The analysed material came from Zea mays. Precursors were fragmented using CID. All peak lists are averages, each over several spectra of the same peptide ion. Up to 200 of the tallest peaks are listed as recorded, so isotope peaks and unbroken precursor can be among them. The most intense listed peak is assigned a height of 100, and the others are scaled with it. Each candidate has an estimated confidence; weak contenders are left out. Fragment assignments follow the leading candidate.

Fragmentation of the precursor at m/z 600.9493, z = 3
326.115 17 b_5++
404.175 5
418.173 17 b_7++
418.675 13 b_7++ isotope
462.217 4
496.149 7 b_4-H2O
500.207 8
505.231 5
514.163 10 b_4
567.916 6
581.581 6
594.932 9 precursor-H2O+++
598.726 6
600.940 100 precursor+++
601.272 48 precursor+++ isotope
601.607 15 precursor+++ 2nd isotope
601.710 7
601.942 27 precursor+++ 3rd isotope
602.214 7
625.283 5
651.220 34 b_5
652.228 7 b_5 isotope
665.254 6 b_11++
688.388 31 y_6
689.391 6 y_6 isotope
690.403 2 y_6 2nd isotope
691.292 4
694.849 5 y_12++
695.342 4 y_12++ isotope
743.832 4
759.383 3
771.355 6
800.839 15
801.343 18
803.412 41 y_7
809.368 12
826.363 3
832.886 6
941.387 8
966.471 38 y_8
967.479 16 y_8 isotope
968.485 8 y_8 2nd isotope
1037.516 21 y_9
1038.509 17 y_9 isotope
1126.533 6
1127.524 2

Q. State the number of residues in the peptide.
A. It contains 15 residues.

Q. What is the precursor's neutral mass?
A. Subtract 1.00728 from the m/z and multiply the result by 3: 1799.826 Da.

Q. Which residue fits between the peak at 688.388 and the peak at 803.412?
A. The gap equals 115.024 and corresponds to aspartate (D), which has a residue mass of 115.027.

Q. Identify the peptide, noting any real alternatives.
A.
#1 HC[Carbamidomethyl]DTHLAYDTDIIAR (very strong, 99%)

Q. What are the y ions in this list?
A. y6, y7, y8, y9 and y12.